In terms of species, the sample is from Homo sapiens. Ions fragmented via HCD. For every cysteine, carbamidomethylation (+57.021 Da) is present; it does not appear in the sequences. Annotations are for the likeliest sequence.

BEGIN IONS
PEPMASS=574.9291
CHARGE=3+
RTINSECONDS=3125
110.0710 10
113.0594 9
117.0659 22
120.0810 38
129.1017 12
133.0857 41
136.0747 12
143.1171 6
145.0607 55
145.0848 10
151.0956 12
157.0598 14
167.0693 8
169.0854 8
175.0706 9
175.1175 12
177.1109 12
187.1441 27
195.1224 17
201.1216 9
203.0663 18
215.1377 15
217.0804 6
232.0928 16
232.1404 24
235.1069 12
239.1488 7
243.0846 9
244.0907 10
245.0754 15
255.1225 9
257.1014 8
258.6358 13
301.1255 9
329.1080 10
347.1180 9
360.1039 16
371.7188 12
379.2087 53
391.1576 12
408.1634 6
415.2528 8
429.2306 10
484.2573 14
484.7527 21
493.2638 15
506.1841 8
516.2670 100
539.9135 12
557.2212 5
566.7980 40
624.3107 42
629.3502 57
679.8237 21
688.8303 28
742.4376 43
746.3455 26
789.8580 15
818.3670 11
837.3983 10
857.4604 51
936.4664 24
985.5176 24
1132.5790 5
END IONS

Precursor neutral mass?
It is 1721.765 Da, since (m/z − 1.00728) × 3 gives that value.

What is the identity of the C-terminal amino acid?
Arginine, i.e. R.

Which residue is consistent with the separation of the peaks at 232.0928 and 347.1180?
The peaks are 115.0252 apart, matching aspartate (D) with residue mass 115.0269.

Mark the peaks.
  175.1175 y1
  232.1404 y2
  379.2087 y3
  516.2670 y4
  258.6358 y4++
  629.3502 y5
  742.4376 y6
  371.7188 y6++
  857.4604 y7
  429.2306 y7++
  985.5176 y8
  493.2638 y8++
  1132.5790 y9
  566.7980 y9++
  624.3107 y10++
  688.8303 y11++
  746.3455 y12++
  789.8580 y13++
  818.3670 y14++
  145.0607 b2
  232.0928 b3
  347.1180 b4
  484.2573 y8-H2O++
  484.7527 y8-NH3++
  679.8237 y11-H2O++
  329.1080 b4-H2O
  117.0659 a2
  175.0706 int SD-CO
  203.0663 int SD
  217.0804 int DE-CO
  244.0907 int QD
  245.0754 int DE
  360.1039 int DED
  391.1576 int DFQ
  506.1841 int DFQD
  110.0710 immonium H
  120.0810 immonium F

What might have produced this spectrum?
SGSDEDFQDLLHFGR (near certain, 99%)

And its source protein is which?
WD repeat-containing protein 20 (WDR20, Q8TBZ3), residues 328 to 342.

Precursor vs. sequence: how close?
Using the theoretical m/z of 574.9288, one obtains an error of +0.5 ppm.

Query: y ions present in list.
y1, y2, y3, y4, y5, y6, y7, y8, y9, y10, y11, y12, y13 and y14.

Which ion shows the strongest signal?
The peak at m/z 516.2670 is assigned to y4, which represents the last 4 residues (HFGR), charge 1+.